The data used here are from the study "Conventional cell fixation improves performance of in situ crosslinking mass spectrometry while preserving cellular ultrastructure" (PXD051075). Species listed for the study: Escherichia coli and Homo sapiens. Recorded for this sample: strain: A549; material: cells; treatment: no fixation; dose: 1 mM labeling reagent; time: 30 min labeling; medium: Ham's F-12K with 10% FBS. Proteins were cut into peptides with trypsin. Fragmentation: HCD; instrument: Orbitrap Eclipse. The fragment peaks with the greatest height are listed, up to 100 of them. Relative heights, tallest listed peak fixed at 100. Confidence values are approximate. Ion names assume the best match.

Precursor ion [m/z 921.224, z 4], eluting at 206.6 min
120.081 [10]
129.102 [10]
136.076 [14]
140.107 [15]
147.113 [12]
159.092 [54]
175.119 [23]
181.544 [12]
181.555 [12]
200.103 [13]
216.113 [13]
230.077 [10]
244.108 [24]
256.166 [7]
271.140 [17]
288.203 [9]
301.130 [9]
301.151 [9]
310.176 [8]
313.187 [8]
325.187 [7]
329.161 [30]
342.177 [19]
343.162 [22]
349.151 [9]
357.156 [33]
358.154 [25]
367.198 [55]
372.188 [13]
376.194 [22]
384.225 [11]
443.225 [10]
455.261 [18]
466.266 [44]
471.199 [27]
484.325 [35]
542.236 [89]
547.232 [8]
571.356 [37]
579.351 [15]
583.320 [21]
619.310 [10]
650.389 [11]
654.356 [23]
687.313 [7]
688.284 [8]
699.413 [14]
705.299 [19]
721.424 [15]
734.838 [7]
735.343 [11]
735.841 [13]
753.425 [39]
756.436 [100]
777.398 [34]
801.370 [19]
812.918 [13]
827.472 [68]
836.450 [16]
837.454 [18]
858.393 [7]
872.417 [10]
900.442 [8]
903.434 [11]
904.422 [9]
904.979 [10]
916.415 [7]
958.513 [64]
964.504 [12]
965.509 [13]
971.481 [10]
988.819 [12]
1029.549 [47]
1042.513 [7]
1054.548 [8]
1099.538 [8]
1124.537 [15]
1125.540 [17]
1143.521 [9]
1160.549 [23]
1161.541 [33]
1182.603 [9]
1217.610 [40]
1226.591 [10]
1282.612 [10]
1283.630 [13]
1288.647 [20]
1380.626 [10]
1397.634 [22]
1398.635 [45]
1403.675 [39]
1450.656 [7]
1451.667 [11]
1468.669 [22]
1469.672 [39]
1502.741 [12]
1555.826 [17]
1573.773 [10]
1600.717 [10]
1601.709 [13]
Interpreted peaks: {"175.119": "y1 +R", "288.203": "y2 +L", "484.325": "y4 +PV", "571.356": "y5 +S", "699.413": "y6 +Q", "756.436": "y7 +G", "827.472": "y8 +A", "958.513": "y9 +M", "1029.549": "y10 +A", "1217.610": "y12 +GM", "1288.647": "y13 +A", "1403.675": "y14 +D", "1502.741": "y15 +V", "1573.773": "y16 +A", "200.103": "b2 +AQ", "271.140": "b3 +A", "342.177": "b4 +A", "455.261": "b5 +L", "583.320": "b6 +Q", "654.356": "b7 +A", "753.425": "b8 +V", "1054.548": "b11 +N[Deamidated]SV", "1182.603": "b12 +Q", "256.166": "AAL internal", "301.151": "AASA internal", "313.187": "ALQ internal", "343.162": "VDAG internal", "372.188": "VQSG internal", "384.225": "QAAL internal"}
Matches: {"AQAALQAVN[Deamidated]SVQSGNLALAASAAAVDAGMAMAGQSPVLR": "80%", "AQAALQAVNSVQSGN[Deamidated]LALAASAAAVDAGMAMAGQSPVLR": "5%"}
Too few site-determining ions to place the modification firmly.
From protein: Polypyrimidine tract-binding protein 1 (PTBP1, P26599)
Residues: 147-185
Measured neutral mass: 3680.867 Da